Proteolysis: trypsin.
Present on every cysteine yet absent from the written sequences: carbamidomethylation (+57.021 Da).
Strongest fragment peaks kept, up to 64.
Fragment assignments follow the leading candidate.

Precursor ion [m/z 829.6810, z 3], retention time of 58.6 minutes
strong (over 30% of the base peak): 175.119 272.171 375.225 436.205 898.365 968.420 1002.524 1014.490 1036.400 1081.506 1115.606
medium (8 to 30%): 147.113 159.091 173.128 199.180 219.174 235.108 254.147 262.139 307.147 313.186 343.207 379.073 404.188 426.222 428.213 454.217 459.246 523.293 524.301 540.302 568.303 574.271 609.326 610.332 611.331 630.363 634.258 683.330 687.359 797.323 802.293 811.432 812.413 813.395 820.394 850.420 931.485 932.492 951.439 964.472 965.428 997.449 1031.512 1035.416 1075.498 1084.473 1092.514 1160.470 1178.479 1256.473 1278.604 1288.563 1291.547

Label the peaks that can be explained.
175.12 is y1; 272.17 is y2; 634.26 is y5; 797.32 is y6; 898.37 is y7; 997.45 is y8; 1084.47 is y9; 1288.56 is y11; 802.29 is b7; 1036.40 is b9; 1256.47 is b11

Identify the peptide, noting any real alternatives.
  HSGEEN(+0.98)FYAYGFSVTYSCDPR (0.85)

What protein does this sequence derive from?
C4b-binding protein alpha chain (C4BPA, P04003), residues 186 to 206.

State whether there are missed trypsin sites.
It has none.

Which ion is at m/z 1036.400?
The ion b9 gives the peak at m/z 1036.400; it corresponds to the first 9 residues (HSGEENFYA), charge 1+.